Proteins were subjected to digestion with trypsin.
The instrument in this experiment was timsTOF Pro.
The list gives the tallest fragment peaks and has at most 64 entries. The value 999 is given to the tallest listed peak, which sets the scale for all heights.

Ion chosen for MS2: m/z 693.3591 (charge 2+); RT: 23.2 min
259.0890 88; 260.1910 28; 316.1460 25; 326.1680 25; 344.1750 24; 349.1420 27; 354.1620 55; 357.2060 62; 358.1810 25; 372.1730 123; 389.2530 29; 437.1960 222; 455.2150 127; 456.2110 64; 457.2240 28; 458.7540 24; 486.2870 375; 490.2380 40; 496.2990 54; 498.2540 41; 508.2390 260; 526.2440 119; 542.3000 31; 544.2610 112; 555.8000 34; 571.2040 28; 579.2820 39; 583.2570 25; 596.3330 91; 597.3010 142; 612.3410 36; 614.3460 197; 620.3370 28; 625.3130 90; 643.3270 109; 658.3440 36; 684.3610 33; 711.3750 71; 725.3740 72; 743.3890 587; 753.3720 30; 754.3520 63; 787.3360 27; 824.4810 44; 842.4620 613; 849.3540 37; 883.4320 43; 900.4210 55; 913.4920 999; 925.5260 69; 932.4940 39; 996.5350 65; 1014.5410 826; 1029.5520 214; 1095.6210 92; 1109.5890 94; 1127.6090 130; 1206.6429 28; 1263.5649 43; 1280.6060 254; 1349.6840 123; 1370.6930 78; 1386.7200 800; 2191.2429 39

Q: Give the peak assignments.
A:
260.1910 y2 +IK
486.2870 y4 +PE
614.3460 y5 +Q
743.3890 y6 +E
842.4620 y7 +V
913.4920 y8 +A
1014.5410 y9 +T
1127.6090 y10 +L
259.0890 b2 +EE
372.1730 b3 +L
544.2610 b5 +TA
643.3270 b6 +V
900.4210 b8 +EQ
596.3330 y5-H2O
725.3740 y6-H2O
996.5350 y9-H2O
555.8000 y10-NH3²⁺
354.1620 b3-H2O
455.2150 b4-H2O
526.2440 b5-H2O
625.3130 b6-H2O
754.3520 b7-H2O
344.1750 a3
684.3610 p-H2O²⁺

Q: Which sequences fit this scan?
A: EELTAVEQPEIK, secure

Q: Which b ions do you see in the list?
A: b2, b3, b5, b6 and b8.